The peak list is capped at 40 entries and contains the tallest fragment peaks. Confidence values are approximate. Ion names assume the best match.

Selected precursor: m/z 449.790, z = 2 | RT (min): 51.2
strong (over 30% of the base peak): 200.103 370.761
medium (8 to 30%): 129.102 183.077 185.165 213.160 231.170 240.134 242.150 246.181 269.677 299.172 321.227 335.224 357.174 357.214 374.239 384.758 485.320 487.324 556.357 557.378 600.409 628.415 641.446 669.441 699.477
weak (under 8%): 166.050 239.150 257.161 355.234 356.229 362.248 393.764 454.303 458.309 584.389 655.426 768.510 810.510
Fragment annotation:
m/z 246.18: y2
m/z 374.24: y3
m/z 487.32: y4
m/z 600.41: y5
m/z 699.48: y6
m/z 200.10: b2
m/z 299.17: b3
m/z 356.23: y3-H2O
m/z 357.21: y3-NH3
m/z 810.51: y7-NH3
m/z 183.08: b2-NH3
m/z 355.23: internal-LLQ
m/z 454.30: internal-QVLL
Peptide call: AQVLLQKV
How sure: almost certain
Mods: none
Matched intensity: 37%
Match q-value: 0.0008
Organism: Homo sapiens
Precursor neutral mass: 897.565 Da

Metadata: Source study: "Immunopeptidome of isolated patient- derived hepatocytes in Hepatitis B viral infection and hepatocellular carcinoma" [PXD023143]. This one is from Homo sapiens. The peptides went into the measurement without being digested by a protease. Data were collected with HCD fragmentation on Orbitrap Fusion Lumos.